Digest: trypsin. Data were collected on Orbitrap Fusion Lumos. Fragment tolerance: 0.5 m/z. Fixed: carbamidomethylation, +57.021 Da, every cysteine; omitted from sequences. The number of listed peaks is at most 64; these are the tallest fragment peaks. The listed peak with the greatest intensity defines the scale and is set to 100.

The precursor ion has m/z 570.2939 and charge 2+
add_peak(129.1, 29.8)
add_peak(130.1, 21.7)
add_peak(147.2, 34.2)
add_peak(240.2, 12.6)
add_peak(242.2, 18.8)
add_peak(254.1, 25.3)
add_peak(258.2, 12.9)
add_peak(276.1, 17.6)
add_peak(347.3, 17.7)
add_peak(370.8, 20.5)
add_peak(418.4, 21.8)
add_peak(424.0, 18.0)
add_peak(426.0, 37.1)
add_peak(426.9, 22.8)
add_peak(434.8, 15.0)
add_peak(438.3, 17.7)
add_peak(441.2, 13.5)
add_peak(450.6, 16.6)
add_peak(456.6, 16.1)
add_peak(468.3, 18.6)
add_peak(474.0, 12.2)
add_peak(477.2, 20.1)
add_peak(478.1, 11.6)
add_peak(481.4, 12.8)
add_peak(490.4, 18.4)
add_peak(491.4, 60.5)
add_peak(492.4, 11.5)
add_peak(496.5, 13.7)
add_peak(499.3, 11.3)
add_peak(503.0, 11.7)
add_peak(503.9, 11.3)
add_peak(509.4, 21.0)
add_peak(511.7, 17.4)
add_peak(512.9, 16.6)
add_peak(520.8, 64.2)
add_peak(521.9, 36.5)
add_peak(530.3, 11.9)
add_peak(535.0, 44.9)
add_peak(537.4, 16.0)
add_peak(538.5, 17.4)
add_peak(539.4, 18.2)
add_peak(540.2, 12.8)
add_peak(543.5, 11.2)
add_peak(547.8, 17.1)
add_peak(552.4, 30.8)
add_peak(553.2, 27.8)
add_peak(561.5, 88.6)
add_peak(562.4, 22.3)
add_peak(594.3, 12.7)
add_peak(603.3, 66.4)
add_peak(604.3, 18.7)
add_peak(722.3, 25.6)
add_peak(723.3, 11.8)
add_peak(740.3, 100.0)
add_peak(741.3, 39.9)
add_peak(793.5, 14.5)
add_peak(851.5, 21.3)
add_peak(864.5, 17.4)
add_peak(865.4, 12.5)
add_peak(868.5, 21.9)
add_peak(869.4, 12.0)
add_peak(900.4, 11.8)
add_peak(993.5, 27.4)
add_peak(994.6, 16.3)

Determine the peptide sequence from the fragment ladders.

The precursor sits at m/z 570.2939 with charge 2+, so the neutral mass is 1138.573 Da.

In the y series, reading runs from the C-terminus and begins at water plus a proton (19.018):
y1 147.2: +128.2 = K/Q
y2 276.1: +128.9 = E
y3 347.3: +71.2 = A
y4 418.4: +71.1 = A
y6 603.3: +184.9 = maybe A + N, or G + K/Q; order not shown
y7 740.3: +137.0 = H
y8 868.5: +128.2 = K/Q
Difference between MH+ and the last y ion: 271.1 = maybe D + R; order not shown

b series read N-terminus first; origin at a proton (1.007):
b(n) 537.4: +536.4 = a gap, not read here
b(n) 594.3: +56.9 = G
b(n) 722.3: +128.0 = K/Q
b(n) 793.5: +71.2 = A
b(n) 864.5: +71.0 = A
b(n) 993.5: +129.0 = E
Between the last b ion and the whole peptide (MH+ - H2O): 128.1 = K/Q

Combined: [271.1 Da](K/Q)HG(K/Q)AAE(K/Q). These steps give only the mass of each gap.

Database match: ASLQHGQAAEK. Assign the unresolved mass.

271.1 = ASL (calculated 271.153)
The peptide's calculated mass is 1138.573 Da.

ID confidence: secure, 99%
Peak annotations: y1-H2O (129.1), y1 (147.2), b3-H2O (254.1), y2-H2O (258.2), y2 (276.1), y3 (347.3), y7++ (370.8), y4 (418.4), y8++ (434.8), y9++ (491.4), y10++ (535.0), b5 (537.4), precursor-H2O++ (561.5), b6 (594.3), y6 (603.3), y6 M+1 (604.3), b7 (722.3), y7 (740.3), y7 M+1 (741.3), b8 (793.5), b9 (864.5), y8 (868.5), y8 M+1 (869.4), b10 (993.5), b10 M+1 (994.6)